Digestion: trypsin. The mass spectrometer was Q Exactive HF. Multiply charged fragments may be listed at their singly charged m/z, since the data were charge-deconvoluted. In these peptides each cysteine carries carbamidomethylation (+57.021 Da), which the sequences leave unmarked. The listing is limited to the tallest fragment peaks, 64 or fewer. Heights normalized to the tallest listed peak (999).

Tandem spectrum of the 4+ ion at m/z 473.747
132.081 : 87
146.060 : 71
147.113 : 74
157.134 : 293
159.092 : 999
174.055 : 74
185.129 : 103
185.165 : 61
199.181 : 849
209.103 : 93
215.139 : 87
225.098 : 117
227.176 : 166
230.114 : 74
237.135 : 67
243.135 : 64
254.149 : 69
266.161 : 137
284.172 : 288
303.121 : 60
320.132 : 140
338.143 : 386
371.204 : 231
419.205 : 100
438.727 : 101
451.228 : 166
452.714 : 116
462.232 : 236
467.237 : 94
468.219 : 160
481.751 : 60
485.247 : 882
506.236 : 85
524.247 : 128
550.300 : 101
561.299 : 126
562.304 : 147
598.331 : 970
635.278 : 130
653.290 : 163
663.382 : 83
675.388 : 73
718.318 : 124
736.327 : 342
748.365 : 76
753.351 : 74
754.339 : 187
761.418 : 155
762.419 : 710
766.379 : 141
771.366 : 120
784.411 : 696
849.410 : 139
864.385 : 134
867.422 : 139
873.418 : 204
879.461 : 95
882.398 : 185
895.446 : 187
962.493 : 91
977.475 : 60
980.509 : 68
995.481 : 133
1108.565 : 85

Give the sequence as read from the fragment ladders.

Neutral precursor mass: 1890.959 Da, from m/z 473.747 at charge 4+.

In the y series, reading runs from the C-terminus and begins at water plus a proton (19.018):
y1 147.113: +128.095 = K
y2 284.172: +137.059 = H
y3 371.204: +87.032 = S
y4 485.247: +114.043 = N
y5 598.331: +113.084 = L/I
y6 784.411: +186.080 = W
What remains between the final y ion and the whole peptide (MH+)? 1107.56 = an unread stretch

b ladder as read from the N-terminus, with a proton (1.007) as the base:
b2 227.176: +226.169 = tentatively L/I + L/I
b? 663.382: +436.206 = an unread stretch
b? 879.461: +216.079 = a gap consistent with D + T, or E + S
b? 980.509: +101.048 = T
b? 1108.565: +128.056 = Q

Combined: <226.169><436.206><216.079>TQWLNSHK. These steps give only the mass of each gap. Any L could be I.

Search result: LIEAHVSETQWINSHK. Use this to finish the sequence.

226.169 = LI (calculated 226.168)
436.206 = EAHV (calculated 436.207)
216.079 = SE (calculated 216.075)
The peptide's calculated mass is 1890.959 Da.

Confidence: 0.99
Annotation: y(1) 147.113, immonium W 159.092, a(2) 199.181, internal AH 209.103, internal IE-CO 215.139, internal SH 225.098, b(2) 227.176, internal TQ 230.114, internal HV 237.135, internal IE 243.135, y(2)-H2O 266.161, y(2) 284.172, internal EAH 338.143, y(3) 371.204, internal IEAH 451.228, y(4)-H2O 467.237, y(4)-NH3 468.219, b(9)-H2O^2 481.751, y(4) 485.247, y(5) 598.331, b(6) 663.382, y(6) 784.411, b(8) 879.461, y(7)-NH3 895.446, b(9)-H2O 962.493, b(9) 980.509, b(10) 1108.565